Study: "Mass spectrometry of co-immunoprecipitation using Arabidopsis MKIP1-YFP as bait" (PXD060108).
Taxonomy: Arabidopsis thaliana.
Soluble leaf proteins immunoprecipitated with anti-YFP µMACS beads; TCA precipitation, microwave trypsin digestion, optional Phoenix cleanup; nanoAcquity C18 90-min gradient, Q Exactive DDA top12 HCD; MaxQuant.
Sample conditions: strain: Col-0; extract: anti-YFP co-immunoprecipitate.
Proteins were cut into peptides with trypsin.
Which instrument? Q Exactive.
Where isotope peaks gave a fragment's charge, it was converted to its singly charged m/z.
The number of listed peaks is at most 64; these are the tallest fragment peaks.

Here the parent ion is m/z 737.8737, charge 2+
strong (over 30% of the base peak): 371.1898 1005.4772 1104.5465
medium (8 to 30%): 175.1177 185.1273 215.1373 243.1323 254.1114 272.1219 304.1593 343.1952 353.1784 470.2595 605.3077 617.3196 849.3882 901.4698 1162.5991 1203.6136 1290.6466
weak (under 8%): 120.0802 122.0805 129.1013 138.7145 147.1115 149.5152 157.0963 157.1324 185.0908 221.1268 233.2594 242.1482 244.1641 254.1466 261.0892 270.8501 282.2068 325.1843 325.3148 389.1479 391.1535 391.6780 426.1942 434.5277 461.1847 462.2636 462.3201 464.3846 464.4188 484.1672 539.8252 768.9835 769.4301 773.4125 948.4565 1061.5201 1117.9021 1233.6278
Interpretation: PSSVVGVEEESSIR [0.99]
Modifications: none
Chemical formula: C61H103N17O25
Intensity explained: 54%
Bond coverage: 8 of 13
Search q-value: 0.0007
Protein: DEAD-box ATP-dependent RNA helicase 39 (RH39, Q56X76)
Protein positions: 91-104
Protein's organism: Arabidopsis thaliana
Neutral mass: 1473.733 Da
Labelled peaks: 1005.4772 -> y9, 1104.5465 -> y10, 371.1898 -> b4, 849.3882 -> y7, 343.1952 -> a4, 254.1114 -> b3-18, 353.1784 -> b4-18, 175.1177 -> y1, 1203.6136 -> y11, 1290.6466 -> y12, 470.2595 -> b5, 272.1219 -> b3, 948.4565 -> y8, 185.0908 -> b2, 462.2636 -> y4, 157.0963 -> a2